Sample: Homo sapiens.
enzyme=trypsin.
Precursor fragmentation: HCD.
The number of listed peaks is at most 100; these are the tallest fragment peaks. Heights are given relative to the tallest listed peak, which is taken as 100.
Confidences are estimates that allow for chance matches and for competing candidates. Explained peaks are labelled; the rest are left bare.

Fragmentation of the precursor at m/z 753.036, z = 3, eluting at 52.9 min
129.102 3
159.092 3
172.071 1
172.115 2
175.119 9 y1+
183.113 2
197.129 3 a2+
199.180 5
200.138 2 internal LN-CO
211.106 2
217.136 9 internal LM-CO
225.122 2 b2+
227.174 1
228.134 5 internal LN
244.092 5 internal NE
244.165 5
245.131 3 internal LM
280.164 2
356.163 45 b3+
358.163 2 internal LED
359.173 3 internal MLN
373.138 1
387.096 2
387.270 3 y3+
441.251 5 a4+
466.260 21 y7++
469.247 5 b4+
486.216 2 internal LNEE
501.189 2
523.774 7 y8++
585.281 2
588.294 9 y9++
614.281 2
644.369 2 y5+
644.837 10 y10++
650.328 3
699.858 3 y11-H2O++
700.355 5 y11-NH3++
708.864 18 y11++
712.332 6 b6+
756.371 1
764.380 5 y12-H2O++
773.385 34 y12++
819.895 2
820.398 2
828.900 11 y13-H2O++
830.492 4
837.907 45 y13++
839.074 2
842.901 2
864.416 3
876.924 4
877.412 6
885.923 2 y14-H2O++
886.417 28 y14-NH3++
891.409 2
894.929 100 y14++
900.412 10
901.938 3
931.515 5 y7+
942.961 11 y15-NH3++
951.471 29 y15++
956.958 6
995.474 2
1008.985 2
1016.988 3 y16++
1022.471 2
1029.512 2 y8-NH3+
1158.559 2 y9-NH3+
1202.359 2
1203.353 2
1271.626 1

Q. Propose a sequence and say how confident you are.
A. [Gln->pyro-Glu]-QLMLNEEQLEDMRQELVR (99%)

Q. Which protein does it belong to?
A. A-kinase anchor protein 9 (AKAP9, Q99996), residues 1579 to 1596.

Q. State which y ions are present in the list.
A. y1, y3, y5, y7, y8, y9, y10, y11, y12, y13, y14, y15 and y16.

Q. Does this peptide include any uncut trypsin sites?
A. Cleavage was missed after R13, for a total of 1.